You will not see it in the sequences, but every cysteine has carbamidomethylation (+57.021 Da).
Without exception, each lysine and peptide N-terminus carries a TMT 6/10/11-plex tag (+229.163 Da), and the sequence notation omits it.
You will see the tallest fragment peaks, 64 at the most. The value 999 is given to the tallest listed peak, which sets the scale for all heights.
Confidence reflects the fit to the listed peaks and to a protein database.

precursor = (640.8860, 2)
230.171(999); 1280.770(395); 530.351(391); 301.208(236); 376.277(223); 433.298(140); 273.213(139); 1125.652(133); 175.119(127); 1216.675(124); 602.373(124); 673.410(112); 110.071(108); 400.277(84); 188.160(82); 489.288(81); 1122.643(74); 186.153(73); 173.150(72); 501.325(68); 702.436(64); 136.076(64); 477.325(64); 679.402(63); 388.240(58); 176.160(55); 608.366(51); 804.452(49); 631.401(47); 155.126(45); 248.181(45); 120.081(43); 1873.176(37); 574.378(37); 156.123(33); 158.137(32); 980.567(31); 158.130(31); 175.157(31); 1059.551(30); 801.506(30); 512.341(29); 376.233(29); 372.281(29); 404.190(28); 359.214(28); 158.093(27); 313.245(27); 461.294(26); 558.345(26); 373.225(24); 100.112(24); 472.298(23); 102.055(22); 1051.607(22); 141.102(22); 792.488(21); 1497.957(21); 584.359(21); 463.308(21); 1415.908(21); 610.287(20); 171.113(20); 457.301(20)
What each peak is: 230.171: intact tag; 273.213: a1; 301.208: b1; 376.277: y1; 388.240: b2; 461.294: a3; 477.325: y2; 489.288: b3; 574.378: a4; 584.359: b4-H2O; 602.373: b4; 608.366: y3; 673.410: b5; 679.402: y4; 792.488: y5; 804.452: b6; 980.567: y7; 1280.770: precursor
Assignment: ASTLAMTK, probability 0.99
Modified residues: only the fixed ones; Precursor mass error: -0.1 ppm; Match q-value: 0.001; Source protein: Golgin subfamily A member 3 (GOLGA3, Q08378); Taxon: Homo sapiens; Precursor neutral mass: 1279.757 Da; Order not fixed by the main ion series: none

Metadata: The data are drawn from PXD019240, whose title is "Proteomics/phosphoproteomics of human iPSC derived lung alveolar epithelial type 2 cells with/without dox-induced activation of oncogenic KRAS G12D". The sample originates from Homo sapiens. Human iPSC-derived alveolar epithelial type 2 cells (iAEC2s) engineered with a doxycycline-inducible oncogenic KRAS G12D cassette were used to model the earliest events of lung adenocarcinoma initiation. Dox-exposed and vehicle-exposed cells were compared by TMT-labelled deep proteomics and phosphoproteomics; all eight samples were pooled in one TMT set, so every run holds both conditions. The digesting enzyme was trypsin. Recorded on Q Exactive HF-X. The peak lists were processed by MaxQuant, which moves fragments of known charge to their 1+ m/z.